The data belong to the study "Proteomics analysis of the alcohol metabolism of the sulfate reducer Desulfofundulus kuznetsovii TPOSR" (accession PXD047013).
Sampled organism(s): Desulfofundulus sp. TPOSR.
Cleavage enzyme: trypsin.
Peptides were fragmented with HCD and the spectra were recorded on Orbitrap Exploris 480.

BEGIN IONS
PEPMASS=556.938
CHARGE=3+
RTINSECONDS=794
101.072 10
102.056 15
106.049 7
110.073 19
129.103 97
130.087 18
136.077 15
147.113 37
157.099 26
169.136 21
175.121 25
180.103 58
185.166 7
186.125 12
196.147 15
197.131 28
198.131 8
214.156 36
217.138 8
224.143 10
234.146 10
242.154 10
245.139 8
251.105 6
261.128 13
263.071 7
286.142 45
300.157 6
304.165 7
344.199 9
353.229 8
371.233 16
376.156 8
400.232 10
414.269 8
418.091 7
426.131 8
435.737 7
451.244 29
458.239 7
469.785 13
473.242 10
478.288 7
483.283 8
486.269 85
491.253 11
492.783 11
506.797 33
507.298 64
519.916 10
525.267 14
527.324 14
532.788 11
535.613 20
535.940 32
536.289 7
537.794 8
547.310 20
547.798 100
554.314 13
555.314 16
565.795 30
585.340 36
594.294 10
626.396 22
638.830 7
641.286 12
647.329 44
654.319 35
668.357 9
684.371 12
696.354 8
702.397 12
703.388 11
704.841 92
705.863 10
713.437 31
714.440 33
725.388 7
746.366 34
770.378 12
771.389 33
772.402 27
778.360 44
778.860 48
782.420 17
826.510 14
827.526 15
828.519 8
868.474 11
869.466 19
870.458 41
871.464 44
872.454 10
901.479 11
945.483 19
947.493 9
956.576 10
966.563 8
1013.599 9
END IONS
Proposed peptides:
- LM[Oxidation]DYGKYKYEQSK 0.99
Modifications: oxidation on M2; Calculated monoisotopic mass: 1667.7865 Da; Bond coverage: 10 of 12; Measured neutral mass: 1667.792 Da
Ion assignments:
101.072,imm(Q)
102.056,imm(E)
129.103,y1-H2O
130.087,y1-NH3
136.077,imm(Y)
147.113,y1
197.131,b2-CH4SO
234.146,y2
261.128,b2
344.199,y3-H2O
376.156,b3
473.242,y7^2+
491.253,y4
565.795,y9^2+
638.830,y10-NH3^2+
647.329,y10^2+
654.319,y5
704.841,y11^2+
746.366,y12-CH4SO^2+
778.360,y12^2+
778.860,y12^2+ iso1
782.420,y6
945.483,y7
Likely co-fragmented peptide: VGEIKVPGGQK (2+), giving b2 157.099, b3 286.142, y5 486.269, b5 527.324, y6 585.340, y7 713.437